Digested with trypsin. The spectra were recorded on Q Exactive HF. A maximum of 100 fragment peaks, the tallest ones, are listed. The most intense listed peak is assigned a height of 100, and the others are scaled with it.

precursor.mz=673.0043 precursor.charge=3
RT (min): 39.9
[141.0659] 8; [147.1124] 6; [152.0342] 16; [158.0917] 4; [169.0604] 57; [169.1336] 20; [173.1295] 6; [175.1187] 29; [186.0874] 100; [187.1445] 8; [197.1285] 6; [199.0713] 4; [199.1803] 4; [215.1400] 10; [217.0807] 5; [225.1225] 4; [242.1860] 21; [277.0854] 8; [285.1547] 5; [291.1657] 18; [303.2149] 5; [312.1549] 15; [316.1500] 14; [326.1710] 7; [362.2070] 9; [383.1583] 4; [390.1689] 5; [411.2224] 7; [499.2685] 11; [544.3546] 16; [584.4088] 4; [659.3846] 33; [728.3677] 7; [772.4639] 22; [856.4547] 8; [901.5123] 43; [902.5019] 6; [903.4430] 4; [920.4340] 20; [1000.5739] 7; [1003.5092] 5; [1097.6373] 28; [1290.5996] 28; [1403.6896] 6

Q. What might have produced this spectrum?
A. {"GQVDTLLGDDFKTQHASGK": 0.99}

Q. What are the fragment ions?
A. 186.0874 (b2) | 169.0604 (b2-NH3) | 1290.5996 (y12) | 291.1657 (y3) | 316.1500 (VDT internal) | 499.2685 (y5) | 215.1400 (TL internal) | 362.2070 (y4) | 187.1445 (TL-CO internal) | 856.4547 (y8) | 728.3677 (y7) | 1403.6896 (y13) | 147.1124 (y1) | 197.1285 (TL-H2O internal) | 217.0807 (DT internal) | 285.1547 (b3) | 383.1583 (b4-NH3) | 199.0713 (DT-H2O internal) | 158.0917 (a2)

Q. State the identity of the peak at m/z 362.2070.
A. m/z 362.2070 is y4: the last 4 residues (ASGK), charge 1+.

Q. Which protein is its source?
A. WXG100 family type VII secretion target (F6W70_12160, A0AAD3ZY24, Microbacterium maritypicum), residues 34 to 52; the same sequence is also encoded elsewhere (other genes: 1).

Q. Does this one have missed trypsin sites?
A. The chain stayed uncut after K12, which makes 1.

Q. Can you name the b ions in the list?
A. b2 and b3.